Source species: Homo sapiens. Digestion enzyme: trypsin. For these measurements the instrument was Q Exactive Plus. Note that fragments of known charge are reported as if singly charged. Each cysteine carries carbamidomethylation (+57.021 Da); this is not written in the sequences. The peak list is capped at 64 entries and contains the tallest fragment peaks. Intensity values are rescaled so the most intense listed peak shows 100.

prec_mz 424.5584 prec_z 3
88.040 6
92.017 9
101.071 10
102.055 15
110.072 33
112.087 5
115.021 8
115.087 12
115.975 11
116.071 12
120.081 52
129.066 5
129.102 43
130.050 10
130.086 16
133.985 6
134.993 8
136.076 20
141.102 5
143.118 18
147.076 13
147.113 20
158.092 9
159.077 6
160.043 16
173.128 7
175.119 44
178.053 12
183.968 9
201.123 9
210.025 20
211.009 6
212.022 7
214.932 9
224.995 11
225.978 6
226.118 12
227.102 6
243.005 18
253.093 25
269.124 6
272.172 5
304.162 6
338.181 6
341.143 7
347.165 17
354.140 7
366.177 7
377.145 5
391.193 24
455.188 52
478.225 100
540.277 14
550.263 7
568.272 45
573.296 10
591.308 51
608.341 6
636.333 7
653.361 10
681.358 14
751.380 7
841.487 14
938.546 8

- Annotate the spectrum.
  175.119  y1
304.162  y2
391.193  y3
478.225  y4
591.308  y5
455.188  b4
568.272  b5
681.358  b6
158.092  y1-NH3
573.296  y5-H2O
550.263  b5-H2O
540.277  a5
653.361  a6
636.333  parent(2+)
173.128  internal-LS-CO
201.123  internal-LS
253.093  internal-HD
354.140  internal-THD
366.177  internal-HDL
88.040  immonium D
102.055  immonium E
110.072  immonium H
112.087  immonium R-NH3

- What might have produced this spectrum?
  TTHDLILSSER
Probability correct: 0.99

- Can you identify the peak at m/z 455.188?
  m/z 455.188 = b4; the first 4 residues (TTHD), charge 1+.

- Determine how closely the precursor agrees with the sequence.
  Referenced to the computed m/z of 424.5579, the error is +1.3 ppm.